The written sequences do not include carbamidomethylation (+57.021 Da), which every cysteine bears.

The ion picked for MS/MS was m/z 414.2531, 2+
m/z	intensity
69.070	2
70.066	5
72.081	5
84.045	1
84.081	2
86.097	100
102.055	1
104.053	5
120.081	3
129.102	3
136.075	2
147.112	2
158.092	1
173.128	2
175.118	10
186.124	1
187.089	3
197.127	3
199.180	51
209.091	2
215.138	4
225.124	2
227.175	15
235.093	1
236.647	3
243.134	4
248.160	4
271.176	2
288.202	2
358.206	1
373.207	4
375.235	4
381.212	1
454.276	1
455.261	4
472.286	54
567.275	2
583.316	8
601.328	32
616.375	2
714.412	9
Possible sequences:
* LLQ(deam)PSLR, 0.99
Formula: C37H66N10O11 | Error: +0.5 ppm | Share of listed intensity explained: 85% | Backbone bonds with an ion: 6 of 6 | Order taken from the database: none
Peak labels:
175.118: y1
288.202: y2
375.235: y3
472.286: y4
236.647: y4++
601.328: y5
714.412: y6
227.175: b2
158.092: y1-NH3
271.176: y2-NH3
358.206: y3-NH3
454.276: y4-H2O
455.261: y4-NH3
583.316: y5-H2O
199.180: a2
215.138: internal LQ(deam)-CO
243.134: internal LQ(deam)
70.066: immonium P
86.097: immonium L/I

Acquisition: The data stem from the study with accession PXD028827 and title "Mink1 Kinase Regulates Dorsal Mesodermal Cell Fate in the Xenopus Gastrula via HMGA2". Species: Xenopus tropicalis. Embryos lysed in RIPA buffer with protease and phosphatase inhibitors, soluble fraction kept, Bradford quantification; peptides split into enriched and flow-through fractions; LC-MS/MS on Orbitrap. Sample details: material: whole embryo lysate, soluble fraction; genotype: mink1 crispant; treatment: Cas9 with mink1 sgRNA injection; time: stage 12. Instrument | LTQ Orbitrap Elite.